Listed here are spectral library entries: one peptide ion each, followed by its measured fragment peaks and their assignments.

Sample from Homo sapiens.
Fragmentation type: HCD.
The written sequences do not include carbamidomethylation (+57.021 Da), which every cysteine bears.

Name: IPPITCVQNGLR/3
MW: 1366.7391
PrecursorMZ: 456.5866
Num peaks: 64
129.102 8
133.043 20 immonium C(cam)
143.118 8
158.092 10 y1-NH3
175.119 58 y1
183.149 63 a2
187.071 7
211.144 45 b2
252.662 6
253.093 14
270.648 62
271.176 10 y2-NH3
285.160 7
287.174 8
288.203 100 y2
308.196 17 b3
312.192 6 internal-PIT
324.228 8
327.189 8
331.208 17
345.224 30 y3
351.165 9
384.260 21
391.234 15
399.234 14
403.229 45
409.245 15 internal-PPIT
421.280 12 b4
442.240 16 y4-NH3
444.292 35
459.266 67 y4
500.284 7
504.317 15 b5-H2O
522.329 9 b5
528.277 21
540.288 51
551.268 8
553.277 8
557.376 63
569.278 21 internal-PPITC
569.318 10
570.298 45 y5-NH3
577.338 7
585.297 38
587.326 53 y5
591.349 12
598.299 7
616.304 9
653.372 11
654.374 12
668.342 13 internal-PPITCV
670.460 32
682.358 26 b6
686.346 42
686.397 9 y6
714.341 70
767.512 21
781.437 12
799.430 12
827.426 17
828.443 7
846.424 9 y7
930.459 7
947.490 23
Reliability: secure

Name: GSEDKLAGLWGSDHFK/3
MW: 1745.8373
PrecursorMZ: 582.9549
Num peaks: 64
110.072 7 immonium H
117.067 4 a2
120.082 3 immonium F
127.051 3 b2-H2O
129.103 11 y1-H2O
130.066 11
132.081 10
143.119 3
145.061 6 b2
147.113 4 y1
158.061 3
159.092 89 immonium W
170.061 4
187.087 7
215.140 3
226.119 4
244.130 4 internal-DK
256.093 3 b3-H2O
285.135 6 internal-HF
294.182 9 y2
317.154 4 y5(2+)
340.126 3 internal-SDH
345.664 5 y6(2+)
369.151 5
397.147 11 internal-GSDH
413.227 3
416.194 3
422.234 5
430.191 39 y7-NH3(2+)
431.242 16 y3
438.704 13 y7(2+)
468.247 3
483.331 6
485.276 4
516.222 10
544.216 15
546.268 3 y4
598.353 6
612.303 7 b6-H2O
630.309 9 b6
633.302 13 y5
635.325 3
645.292 3
672.311 10 y6-H2O
687.334 5
690.322 100 y6
701.347 8 b7
702.326 7
730.284 6
737.379 3 y13(2+)
740.356 7 b8-H2O
758.370 41 b8
776.415 9
801.900 4 y14(2+)
802.401 5 y14(2+) 13C
814.431 3
843.463 7 a9
853.443 8 b9-H2O
858.396 5 y7-H2O
859.385 4
871.453 41 b9
876.402 47 y7
1046.502 6 y9
1117.549 5 y10
Reliability: secure

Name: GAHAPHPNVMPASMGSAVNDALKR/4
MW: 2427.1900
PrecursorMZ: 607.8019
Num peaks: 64
110.071 18 immonium H
129.102 10
143.117 11
169.096 12 internal-AP
172.115 11
175.118 24 y1
212.101 16 internal-PN
217.136 60
235.118 10 internal-PH
238.117 9 internal-PAS-H2O
245.130 50
248.112 10 b3-H2O
256.127 19 internal-PAS
266.123 27 b3
311.170 23 internal-PNV
331.167 9
337.160 29 b4
358.213 17
358.703 12 y6(2+)
391.686 39 b8(2+)
408.239 12 y7(2+)
427.222 28
430.227 13
441.219 68 b9(2+)
443.755 12 y8(2+)
472.909 14 y14(3+)
487.332 26 y4
501.264 16
506.738 35 b10(2+)
515.784 19 y10(2+)
543.276 13 a6
571.270 50 b6
590.785 25 b12(2+)
602.357 23 y5
619.976 12 y18(3+)
620.310 17 y18(3+) 13C
624.816 16 y12(2+)
625.296 42 b13-H2O(2+)
634.300 45 b13(2+)
635.293 11
657.351 27
660.334 13 y13(2+)
699.380 15 y6-NH3
699.851 13 y14-H2O(2+)
700.367 10
708.861 87 y14(2+)
716.400 100 y6
728.331 16 b15(2+)
728.830 19 b15(2+) 13C
762.839 17 b16-H2O(2+)
763.342 19 b16-H2O(2+) 13C
771.842 9 b16(2+)
774.382 16 y15(2+)
786.395 37
815.469 54 y7
857.429 56
881.438 13 b9
886.506 28 y8
916.480 19
970.520 65
973.539 20 y9
1012.472 32 b10
1030.557 41 y10
1249.618 12
Reliability: secure